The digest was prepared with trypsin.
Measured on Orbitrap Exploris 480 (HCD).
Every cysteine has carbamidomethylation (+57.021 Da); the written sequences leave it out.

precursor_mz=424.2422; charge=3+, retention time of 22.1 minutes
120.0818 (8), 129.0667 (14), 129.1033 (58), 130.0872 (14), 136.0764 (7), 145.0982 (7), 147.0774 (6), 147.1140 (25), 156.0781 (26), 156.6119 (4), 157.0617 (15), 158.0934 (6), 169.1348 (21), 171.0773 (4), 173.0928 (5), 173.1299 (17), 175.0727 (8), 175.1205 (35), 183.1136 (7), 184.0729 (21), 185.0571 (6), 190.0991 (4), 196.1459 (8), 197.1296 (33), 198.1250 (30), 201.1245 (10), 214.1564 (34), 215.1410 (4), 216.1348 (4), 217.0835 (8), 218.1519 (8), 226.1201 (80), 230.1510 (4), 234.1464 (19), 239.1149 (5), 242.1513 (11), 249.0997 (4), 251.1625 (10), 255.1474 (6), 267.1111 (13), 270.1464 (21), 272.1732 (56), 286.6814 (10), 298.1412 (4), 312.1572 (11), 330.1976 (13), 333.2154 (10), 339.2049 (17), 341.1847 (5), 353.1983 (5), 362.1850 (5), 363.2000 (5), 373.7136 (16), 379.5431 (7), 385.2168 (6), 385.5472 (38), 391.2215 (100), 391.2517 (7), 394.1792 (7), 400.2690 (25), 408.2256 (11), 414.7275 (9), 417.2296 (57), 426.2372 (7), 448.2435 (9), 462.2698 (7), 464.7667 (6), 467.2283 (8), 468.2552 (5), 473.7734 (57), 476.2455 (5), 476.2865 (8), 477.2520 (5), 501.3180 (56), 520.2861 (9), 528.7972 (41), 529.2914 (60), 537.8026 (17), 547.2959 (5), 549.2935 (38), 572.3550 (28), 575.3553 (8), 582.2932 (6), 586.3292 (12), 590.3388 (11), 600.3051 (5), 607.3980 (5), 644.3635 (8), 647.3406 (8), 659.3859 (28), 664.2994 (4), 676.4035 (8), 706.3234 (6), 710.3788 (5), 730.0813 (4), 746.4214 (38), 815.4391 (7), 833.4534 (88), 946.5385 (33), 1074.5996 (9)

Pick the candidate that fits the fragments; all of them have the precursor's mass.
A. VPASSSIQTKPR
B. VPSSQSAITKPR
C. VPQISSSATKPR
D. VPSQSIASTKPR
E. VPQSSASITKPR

Selected: C, VPQISSSATKPR. Looking at matched b and y ions, we get 9 for A, 9 for B, 19 for C, 11 for D and 11 for E.

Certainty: 99%
Assigned peaks: [(145.0982, "int AT-CO"), (147.0774, "int SS-CO"), (157.0617, "int SS-H2O"), (158.0934, "y1-NH3"), (169.1348, "a2"), (173.0928, "int AT"), (173.1299, "int IS-CO"), (175.0727, "int SS"), (175.1205, "y1"), (183.1136, "int IS-H2O"), (197.1296, "b2"), (198.1250, "int PQ-CO"), (201.1245, "int IS"), (214.1564, "int QI-CO"), (226.1201, "int PQ"), (230.1510, "int TK"), (242.1513, "int QI"), (251.1625, "y4^2"), (255.1474, "y2-NH3"), (272.1732, "y2"), (286.6814, "y5^2"), (330.1976, "y6^2"), (339.2049, "int PQI"), (373.7136, "y7^2"), (391.2215, "y11^3"), (400.2690, "y3"), (408.2256, "y8-H2O^2"), (417.2296, "y8^2"), (426.2372, "int PQIS"), (464.7667, "y9-H2O^2"), (473.7734, "y9^2"), (501.3180, "y4"), (528.7972, "y10-H2O^2"), (529.2914, "y10-NH3^2"), (537.8026, "y10^2"), (572.3550, "y5"), (586.3292, "y11^2"), (600.3051, "int PQISSS"), (659.3859, "y6"), (746.4214, "y7"), (815.4391, "y8-H2O"), (833.4534, "y8"), (946.5385, "y9"), (1074.5996, "y10")]